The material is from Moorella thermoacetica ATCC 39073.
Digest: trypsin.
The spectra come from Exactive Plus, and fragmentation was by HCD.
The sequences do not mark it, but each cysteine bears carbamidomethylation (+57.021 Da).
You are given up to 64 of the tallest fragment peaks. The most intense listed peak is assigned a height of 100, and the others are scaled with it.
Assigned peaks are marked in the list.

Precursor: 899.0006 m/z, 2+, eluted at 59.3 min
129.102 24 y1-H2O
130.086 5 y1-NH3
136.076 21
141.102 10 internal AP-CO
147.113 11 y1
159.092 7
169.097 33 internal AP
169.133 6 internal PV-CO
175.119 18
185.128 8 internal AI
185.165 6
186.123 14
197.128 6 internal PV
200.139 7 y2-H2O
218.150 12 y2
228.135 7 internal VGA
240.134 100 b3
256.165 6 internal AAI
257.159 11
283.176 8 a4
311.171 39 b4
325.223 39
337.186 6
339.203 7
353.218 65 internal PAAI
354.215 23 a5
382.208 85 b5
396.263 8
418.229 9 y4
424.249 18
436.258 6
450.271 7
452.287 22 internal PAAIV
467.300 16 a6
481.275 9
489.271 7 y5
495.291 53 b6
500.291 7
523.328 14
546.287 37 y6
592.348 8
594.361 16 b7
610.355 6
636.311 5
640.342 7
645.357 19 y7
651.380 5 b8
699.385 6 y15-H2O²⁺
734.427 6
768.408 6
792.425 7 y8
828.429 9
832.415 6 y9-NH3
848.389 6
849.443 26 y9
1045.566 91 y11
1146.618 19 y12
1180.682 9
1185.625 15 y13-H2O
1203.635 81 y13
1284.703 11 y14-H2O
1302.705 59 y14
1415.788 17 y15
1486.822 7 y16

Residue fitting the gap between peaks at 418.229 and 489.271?
The step is 71.042; alanine (A) has residue mass 71.037 and matches it.

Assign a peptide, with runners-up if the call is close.
AAPAAIVGTPVGFVGAAEAK (secure, 98%)

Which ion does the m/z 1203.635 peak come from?
m/z 1203.635 is y13: the last 13 residues (GTPVGFVGAAEAK), charge 1+.

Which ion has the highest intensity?
mz=240.134; ion=b3; description=the first 3 residues (AAP), charge 1+